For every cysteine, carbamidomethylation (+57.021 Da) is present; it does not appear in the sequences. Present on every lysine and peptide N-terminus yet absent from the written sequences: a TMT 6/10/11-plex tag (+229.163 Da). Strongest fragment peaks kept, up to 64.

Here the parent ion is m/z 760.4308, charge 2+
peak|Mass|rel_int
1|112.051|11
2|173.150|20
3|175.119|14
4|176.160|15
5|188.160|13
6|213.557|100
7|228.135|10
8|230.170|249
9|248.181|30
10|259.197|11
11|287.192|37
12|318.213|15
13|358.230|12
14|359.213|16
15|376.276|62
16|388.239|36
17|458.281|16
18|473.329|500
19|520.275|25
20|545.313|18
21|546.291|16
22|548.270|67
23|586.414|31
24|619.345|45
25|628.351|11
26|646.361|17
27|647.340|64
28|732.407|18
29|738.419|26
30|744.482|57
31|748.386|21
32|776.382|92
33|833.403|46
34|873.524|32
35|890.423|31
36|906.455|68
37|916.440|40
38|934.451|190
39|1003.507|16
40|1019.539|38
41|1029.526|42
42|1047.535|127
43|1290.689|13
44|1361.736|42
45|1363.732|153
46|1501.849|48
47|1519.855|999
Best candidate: GTCVEGTIPK [0.99]
Modifications: only the fixed ones
Chemical formula: C60[13C]8H116N14[15N]2O20S
Mass error: -0.7 ppm
Intensity explained: 81%
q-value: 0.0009
Protein: Ubiquitin carboxyl-terminal hydrolase 7 (USP7, Q93009)
Residues whose order the peaks leave open: none
Assigned peaks:
230.170  tag ion
259.197  a1
287.192  b1
376.276  y1
388.239  b2
473.329  y2
520.275  a3
548.270  b3
586.414  y3
619.345  a4
647.340  b4
744.482  y5
748.386  a5
776.382  b5
833.403  b6
873.524  y6
906.455  a7
916.440  b7-H2O
934.451  b7
1019.539  a8
1029.526  b8-H2O
1047.535  b8
1519.855  prec

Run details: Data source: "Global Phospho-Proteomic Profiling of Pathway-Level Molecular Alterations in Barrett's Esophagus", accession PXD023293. Sample from Homo sapiens. Conditions of this sample: material: esophageal biopsy; multiplexed: Barrett's esophagus, paired adjacent normal and non-Barrett's control biopsies. Peptides were produced with trypsin as the protease. MS instrument: Q Exactive HF-X. Fragment peaks have been charge-reduced to 1+ wherever their charge could be determined.